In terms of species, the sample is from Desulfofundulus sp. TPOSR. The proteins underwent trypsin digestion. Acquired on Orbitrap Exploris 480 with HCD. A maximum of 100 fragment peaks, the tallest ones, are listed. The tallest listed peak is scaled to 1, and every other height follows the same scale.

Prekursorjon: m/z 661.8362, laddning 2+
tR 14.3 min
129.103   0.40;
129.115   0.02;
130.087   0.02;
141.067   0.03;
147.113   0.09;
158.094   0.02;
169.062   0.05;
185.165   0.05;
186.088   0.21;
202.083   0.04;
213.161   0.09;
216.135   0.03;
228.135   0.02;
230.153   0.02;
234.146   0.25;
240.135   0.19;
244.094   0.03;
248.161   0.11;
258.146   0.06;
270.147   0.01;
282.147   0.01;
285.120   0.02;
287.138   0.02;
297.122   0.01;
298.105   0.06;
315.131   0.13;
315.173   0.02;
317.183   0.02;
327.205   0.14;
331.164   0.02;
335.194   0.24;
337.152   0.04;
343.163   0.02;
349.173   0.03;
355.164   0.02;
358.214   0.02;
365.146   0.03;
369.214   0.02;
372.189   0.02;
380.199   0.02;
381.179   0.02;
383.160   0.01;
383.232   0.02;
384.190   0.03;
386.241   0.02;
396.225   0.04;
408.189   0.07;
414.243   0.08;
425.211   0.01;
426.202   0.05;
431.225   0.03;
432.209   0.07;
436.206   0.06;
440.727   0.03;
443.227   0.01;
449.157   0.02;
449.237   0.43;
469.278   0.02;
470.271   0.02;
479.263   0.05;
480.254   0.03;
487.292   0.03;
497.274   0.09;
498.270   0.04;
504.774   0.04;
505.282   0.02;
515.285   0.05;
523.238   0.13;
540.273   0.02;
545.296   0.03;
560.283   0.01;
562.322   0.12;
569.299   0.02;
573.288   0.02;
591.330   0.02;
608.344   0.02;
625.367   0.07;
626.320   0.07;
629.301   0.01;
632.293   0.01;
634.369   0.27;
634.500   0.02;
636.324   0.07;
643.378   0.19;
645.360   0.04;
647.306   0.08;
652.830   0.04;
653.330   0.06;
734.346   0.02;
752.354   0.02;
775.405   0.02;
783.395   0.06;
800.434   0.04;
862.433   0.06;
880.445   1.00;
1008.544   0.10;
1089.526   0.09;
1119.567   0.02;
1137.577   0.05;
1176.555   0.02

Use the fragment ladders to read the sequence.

For the precursor at m/z 661.8362 in charge state 2+, the neutral mass is 1321.658 Da.

y-ion series, C-terminus onward, starting at 19.018 (water plus a proton):
y1 147.113: +128.095 = K
y2 234.146: +87.033 = S
y3 349.173: +115.027 = D
y4 436.206: +87.033 = S
y5 523.238: +87.032 = S
y6 636.324: +113.086 = L/I
y7 783.395: +147.071 = F
y8 880.445: +97.050 = P
y9 1008.544: +128.099 = K
y10 1137.577: +129.033 = E
From the final y ion to the full peptide (MH+): 185.09 = perhaps A + N, or G + Q (order unknown)

b fragments, read from the N-terminus, starting with one proton (1.007):
b2 186.088: +185.081 = perhaps A + N, or G + Q (order unknown)
b3 315.131: +129.043 = E
b4 443.227: +128.096 = K
b? 800.434: +357.207 = a gap, not read here
b? 1089.526: +289.092 = perhaps C + W (order unknown)
b? 1176.555: +87.029 = S
Gap from the last b ion to MH+ - H2O: 128.10 = K

These steps get as far as [185.081 Da]EKPFLSSDSK, leaving the gaps open. Leu and Ile weigh the same, so both are written L.

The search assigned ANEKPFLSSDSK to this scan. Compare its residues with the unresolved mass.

185.081 Da is AN, whose residues add up to 185.080.
The whole peptide comes to 1321.651 Da, against 1321.658 measured.

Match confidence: high
Assigned peaks: 147.11 is y1, 234.15 is y2, 349.17 is y3, 436.21 is y4, 523.24 is y5, 636.32 is y6, 783.40 is y7, 880.45 is y8, 440.73 is y8(2+), 1008.54 is y9, 504.77 is y9(2+), 1137.58 is y10, 569.30 is y10(2+), 626.32 is y11(2+), 186.09 is b2, 315.13 is b3, 443.23 is b4, 800.43 is b7, 1089.53 is b10, 1176.56 is b11, 129.10 is y1-H2O, 130.09 is y1-NH3, 216.14 is y2-H2O, 331.16 is y3-H2O, 862.43 is y8-H2O, 432.21 is y8-NH3(2+), 1119.57 is y10-H2O, 169.06 is b2-NH3, 297.12 is b3-H2O, 298.11 is b3-NH3, 426.20 is b4-NH3, 158.09 is a2, 287.14 is a3, 652.83 is parent-H2O(2+), 653.33 is parent-NH3(2+), 230.15 is internal EK-CO, 240.14 is internal EK-H2O, 244.09 is internal NE, 258.15 is internal EK, 358.21 is internal PFL, 372.19 is internal NEK, 647.31 is internal PFLSSD